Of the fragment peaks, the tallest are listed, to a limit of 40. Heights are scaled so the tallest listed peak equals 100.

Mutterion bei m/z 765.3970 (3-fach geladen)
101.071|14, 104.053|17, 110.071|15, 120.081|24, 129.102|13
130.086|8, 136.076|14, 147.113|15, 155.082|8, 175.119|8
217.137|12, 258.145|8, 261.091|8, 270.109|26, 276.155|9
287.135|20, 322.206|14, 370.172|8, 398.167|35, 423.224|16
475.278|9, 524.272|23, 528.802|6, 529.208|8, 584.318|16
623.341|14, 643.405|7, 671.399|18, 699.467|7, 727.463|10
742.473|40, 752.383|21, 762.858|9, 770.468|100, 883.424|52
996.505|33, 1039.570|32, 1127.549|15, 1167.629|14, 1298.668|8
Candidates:
#1 FK[Carbamyl]RPVVPGDQMIMEVTFEK, about even, 50%
#2 [Carbamyl]-FKRPVVPGDQMIMEVTFEK, less likely, 35%
The doubt is over which residue is modified.
Observed mass: 2293.169 Da
Matched peaks (first sequence):
- 770.468: b6
- 883.424: y7
- 742.473: a6
- 398.167: int PGDQ
- 996.505: y8
- 1039.570: b9
- 270.109: int PGD
- 120.081: Imm-F
- 524.272: y4
- 752.383: y6
- 671.399: b5
- 104.053: Imm-M
- 584.318: b10(2+)
- 423.224: y3
- 1127.549: y9
- 147.113: y1
- 1167.629: b10
- 623.341: y5
- 101.071: Imm-Q
- 129.102: y1-18
- 276.155: y2
- 475.278: b3
- 762.858: y13(2+)
- 529.208: int PGDQM
- 261.091: int ME
- 258.145: y2-18
- 130.086: y1-17
- 1298.668: b11
- 155.082: int PG
- 643.405: a5

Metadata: Proteolysis was carried out with trypsin. Fragmentation mode: HCD.